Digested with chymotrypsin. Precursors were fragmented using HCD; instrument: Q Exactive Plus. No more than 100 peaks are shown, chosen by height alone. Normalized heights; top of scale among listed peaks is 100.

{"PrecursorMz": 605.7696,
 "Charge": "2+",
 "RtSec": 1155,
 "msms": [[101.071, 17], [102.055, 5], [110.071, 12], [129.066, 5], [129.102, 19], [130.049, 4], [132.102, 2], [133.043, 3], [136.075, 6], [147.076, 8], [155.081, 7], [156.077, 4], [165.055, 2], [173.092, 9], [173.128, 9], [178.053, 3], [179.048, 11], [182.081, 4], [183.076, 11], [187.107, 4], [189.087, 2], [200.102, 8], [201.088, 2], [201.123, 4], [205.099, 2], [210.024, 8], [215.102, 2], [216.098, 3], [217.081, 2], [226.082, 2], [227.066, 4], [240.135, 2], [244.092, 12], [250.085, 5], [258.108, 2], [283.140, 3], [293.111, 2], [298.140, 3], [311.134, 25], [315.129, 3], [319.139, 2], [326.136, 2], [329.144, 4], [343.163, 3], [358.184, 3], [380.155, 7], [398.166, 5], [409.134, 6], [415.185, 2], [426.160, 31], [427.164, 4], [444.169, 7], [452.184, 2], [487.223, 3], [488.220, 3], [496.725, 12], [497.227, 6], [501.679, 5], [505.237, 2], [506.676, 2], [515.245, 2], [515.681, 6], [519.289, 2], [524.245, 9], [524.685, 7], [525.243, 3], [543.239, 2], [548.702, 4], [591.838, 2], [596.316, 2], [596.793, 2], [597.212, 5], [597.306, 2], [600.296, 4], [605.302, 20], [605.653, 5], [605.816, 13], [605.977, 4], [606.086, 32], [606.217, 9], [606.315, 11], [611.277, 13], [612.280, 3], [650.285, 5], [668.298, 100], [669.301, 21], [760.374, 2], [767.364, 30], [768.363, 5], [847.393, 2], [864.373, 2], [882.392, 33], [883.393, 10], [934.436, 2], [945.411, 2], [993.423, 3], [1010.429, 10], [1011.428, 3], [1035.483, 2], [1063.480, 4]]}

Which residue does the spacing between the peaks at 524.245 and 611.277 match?
Spacing 87.032 -> serine (S), residue mass 87.032.

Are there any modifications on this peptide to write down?
Modifications to report: none.

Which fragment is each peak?
y1 +Y	182.08
y4 +GRE	524.25
y5 +S	611.28
y6 +G	668.30
y7 +V	767.36
y8 +D	882.39
b2 +EA	201.09
b3 +Q	329.14
b4 +D	444.17
b5 +V	543.24
y2-H2O	293.11
y6-H2O	650.29
y6-NH3(2+)	326.14
y9-NH3	993.42
y9-H2O(2+)	496.73
y10-H2O	1063.48
b2-H2O	183.08
b3-H2O	311.13
b4-H2O	426.16
a1	102.06
a2	173.09
a5	515.25
internal DV-CO	187.11
internal AQ	200.10
internal DV	215.10
internal QD-CO	216.10
internal QD	244.09
internal AQD	315.13
internal QDV	343.16
internal GSGR	358.18
Imm-Q	101.07
Imm-Y	136.08
b4-H2O M+1	427.16
y9-H2O(2+) M+1	497.23
y5 M+1	612.28
y6 M+1	669.30
y7 M+1	768.36
y8 M+1	883.39

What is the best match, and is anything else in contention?
EAQDVGSGREY (prob. 0.99)

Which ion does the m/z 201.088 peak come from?
m/z 201.088 represents b2, namely the first 2 residues (EA), charge 1+.